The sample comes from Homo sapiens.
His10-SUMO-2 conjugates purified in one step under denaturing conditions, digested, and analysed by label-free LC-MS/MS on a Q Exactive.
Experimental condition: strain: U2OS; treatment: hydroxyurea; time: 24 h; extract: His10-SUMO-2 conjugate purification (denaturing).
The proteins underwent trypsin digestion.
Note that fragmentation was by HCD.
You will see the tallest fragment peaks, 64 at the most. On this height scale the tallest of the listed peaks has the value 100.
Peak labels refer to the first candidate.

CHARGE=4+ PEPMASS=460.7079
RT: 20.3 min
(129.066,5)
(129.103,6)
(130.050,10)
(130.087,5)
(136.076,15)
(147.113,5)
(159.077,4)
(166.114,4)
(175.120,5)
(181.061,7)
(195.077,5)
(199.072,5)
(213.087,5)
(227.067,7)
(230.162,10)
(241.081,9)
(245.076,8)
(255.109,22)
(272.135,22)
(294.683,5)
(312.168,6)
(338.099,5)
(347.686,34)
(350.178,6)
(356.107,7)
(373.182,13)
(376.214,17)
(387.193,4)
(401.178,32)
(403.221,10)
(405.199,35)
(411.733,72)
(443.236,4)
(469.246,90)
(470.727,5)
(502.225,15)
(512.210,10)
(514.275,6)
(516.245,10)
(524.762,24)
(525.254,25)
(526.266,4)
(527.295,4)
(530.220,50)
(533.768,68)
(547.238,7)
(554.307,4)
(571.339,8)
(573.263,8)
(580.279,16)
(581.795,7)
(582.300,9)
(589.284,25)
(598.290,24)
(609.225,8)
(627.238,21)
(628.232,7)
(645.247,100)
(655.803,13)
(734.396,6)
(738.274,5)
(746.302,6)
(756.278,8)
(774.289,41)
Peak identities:
- 147.11: y1
- 230.16: y3++
- 294.68: y4++
- 376.21: y5++
- 411.73: y6++
- 469.25: y7++
- 533.77: y8++
- 598.29: y9++
- 655.80: y10++
- 272.14: b2
- 401.18: b3
- 530.22: b4
- 645.25: b5
- 774.29: b6
- 129.10: y1-H2O
- 130.09: y1-NH3
- 734.40: y5-NH3
- 403.22: y6-NH3++
- 524.76: y8-H2O++
- 525.25: y8-NH3++
- 589.28: y9-H2O++
- 255.11: b2-NH3
- 512.21: b4-H2O
- 627.24: b5-H2O
- 756.28: b6-H2O
- 373.18: a3
- 502.23: a4
- 227.07: int ED-H2O
- 245.08: int ED
- 136.08: immonium Y
Assignment: DREEDEEDAYERRK
Certainty: very high
Lower-ranked matches: nothing close
Modifications: none | Chemical formula: C73H114N24O32 | Monoisotopic mass: 1838.8031 Da | Explained intensity: 74% | Cleavages seen: 11 of 13 | Protein's organism: Homo sapiens | Precursor neutral mass: 1838.802 Da | Order not shown by the fragments: D1-R2